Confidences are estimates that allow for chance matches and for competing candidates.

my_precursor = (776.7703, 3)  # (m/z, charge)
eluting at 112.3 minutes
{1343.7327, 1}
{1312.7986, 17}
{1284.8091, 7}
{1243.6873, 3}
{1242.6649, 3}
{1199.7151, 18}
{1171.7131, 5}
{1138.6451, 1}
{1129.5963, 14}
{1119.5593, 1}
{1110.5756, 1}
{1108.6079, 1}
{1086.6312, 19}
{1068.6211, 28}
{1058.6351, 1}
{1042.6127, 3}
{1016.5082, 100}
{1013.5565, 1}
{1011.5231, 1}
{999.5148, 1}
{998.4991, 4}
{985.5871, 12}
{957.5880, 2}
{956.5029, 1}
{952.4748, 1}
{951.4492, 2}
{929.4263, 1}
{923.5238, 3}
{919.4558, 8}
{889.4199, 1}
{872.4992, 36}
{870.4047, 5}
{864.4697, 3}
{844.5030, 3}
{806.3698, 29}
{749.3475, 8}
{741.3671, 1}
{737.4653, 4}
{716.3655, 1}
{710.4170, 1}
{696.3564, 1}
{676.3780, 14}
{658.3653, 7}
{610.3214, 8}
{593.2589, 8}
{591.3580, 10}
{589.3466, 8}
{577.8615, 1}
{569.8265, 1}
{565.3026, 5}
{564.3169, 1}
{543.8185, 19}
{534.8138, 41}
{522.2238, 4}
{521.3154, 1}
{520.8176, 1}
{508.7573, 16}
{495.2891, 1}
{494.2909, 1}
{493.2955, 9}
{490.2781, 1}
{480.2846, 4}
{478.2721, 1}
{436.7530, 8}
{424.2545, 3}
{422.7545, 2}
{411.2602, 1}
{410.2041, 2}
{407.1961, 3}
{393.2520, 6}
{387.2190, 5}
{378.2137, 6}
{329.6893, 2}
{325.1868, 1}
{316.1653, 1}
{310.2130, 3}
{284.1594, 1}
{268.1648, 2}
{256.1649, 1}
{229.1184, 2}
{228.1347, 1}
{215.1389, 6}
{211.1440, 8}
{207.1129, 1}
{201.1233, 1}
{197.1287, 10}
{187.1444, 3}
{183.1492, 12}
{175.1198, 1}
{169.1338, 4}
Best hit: RYGIVSPVITLLPIGGVADMEK
Confidence: 99%
Alternatives: none
Monoisotopic mass: 2327.2923 Da
Mass error: -1.4 ppm
Matched intensity: 87%
Bond coverage: 15 of 21
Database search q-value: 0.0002
Fragment matches:
- internal PV-CO, 169.1338
- internal LP-CO, 183.1492
- internal IT-CO, 187.1444
- internal PV, 197.1287
- internal LP, 211.1440
- internal IT, 215.1389
- internal IGG, 228.1347
- internal PIG, 268.1648
- internal VSP, 284.1594
- internal PVI, 310.2130
- internal PIGG, 325.1868
- b6-H2O++, 329.6893
- b7-H2O++, 378.2137
- b7++, 387.2190
- y3, 407.1961
- internal PVIT, 411.2602
- internal PIGGV, 424.2545
- b8++, 436.7530
- b4, 490.2781
- b9++, 493.2955
- internal PIGGVA, 495.2891
- y10++, 508.7573
- y4, 522.2238
- b10-H2O++, 534.8138
- b10++, 543.8185
- y11++, 565.3026
- b5, 589.3466
- b11-H2O++, 591.3580
- y5, 593.2589
- b6-H2O, 658.3653
- b6, 676.3780
- y7, 749.3475
- y8, 806.3698
- a8, 844.5030
- b8, 872.4992
- y9, 919.4558
- a9, 957.5880
- b9, 985.5871
- y10-H2O, 998.4991
- y10, 1016.5082
- a10, 1058.6351
- b10-H2O, 1068.6211
- b10, 1086.6312
- y11, 1129.5963
- a11, 1171.7131
- b11, 1199.7151
- a12, 1284.8091
- b12, 1312.7986
- y13, 1343.7327

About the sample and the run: In terms of species, the sample is from Methylocystis hydrogenophila. Sample conditions: strain: SC2; material: cells. Peptides were generated by digestion with trypsin. Recorded on Q Exactive.